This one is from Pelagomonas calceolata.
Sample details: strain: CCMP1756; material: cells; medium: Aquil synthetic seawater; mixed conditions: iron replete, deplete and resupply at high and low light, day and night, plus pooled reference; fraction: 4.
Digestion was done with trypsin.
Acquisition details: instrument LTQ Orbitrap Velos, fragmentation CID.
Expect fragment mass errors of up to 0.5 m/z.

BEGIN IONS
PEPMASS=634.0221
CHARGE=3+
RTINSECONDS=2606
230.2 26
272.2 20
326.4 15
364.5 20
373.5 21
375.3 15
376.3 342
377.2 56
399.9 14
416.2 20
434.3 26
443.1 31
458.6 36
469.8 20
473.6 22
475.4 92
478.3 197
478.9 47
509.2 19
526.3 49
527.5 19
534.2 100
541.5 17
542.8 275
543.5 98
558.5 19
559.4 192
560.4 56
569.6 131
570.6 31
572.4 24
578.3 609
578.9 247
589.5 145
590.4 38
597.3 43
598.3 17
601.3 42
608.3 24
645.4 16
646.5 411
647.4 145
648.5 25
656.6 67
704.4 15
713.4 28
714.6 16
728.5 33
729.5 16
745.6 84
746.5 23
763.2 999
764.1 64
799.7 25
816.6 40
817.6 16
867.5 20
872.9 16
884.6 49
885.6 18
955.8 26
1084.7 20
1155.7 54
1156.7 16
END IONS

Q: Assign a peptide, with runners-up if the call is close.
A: [+229.1629]-EVTPGGNAEAVGNVK[+229.1629] (firm)

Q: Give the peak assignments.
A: 376.3 -> y1 +K[+229.1629], 475.4 -> y2 +V, 589.5 -> y3 +N, 646.5 -> y4 +G, 745.6 -> y5 +V, 373.5 -> y5(2+), 816.6 -> y6 +A, 473.6 -> y7(2+) +E, 559.4 -> b3 +[+229.1629]-EVT, 884.6 -> b7, 478.3 -> b8(2+) +A, 1084.7 -> b9 +E, 542.8 -> b9(2+), 1155.7 -> b10 +A, 578.3 -> b10(2+), 763.2 -> b14(2+), 572.4 -> y3-NH3, 728.5 -> y5-NH3, 534.2 -> b9-H2O(2+), 569.6 -> b10-H2O(2+), 377.2 -> y1+i, 560.4 -> b3+i, 590.4 -> y3+i, 647.4 -> y4+i, 729.5 -> y5-NH3+i, 746.5 -> y5+i, 817.6 -> y6+i, 885.6 -> b7+i, 1156.7 -> b10+i

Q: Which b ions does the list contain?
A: b3, b7, b8, b9, b10 and b14.

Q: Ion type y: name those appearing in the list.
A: y1, y2, y3, y4, y5, y6 and y7.

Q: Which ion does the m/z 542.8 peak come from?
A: The ion b9(2+) gives the peak at m/z 542.8; it corresponds to the first 9 residues (EVTPGGNAE), charge 2+.

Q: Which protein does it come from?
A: PDZ domain-containing protein (PECAL_5P13910, A0A8J2SNZ3), residues 144 to 158.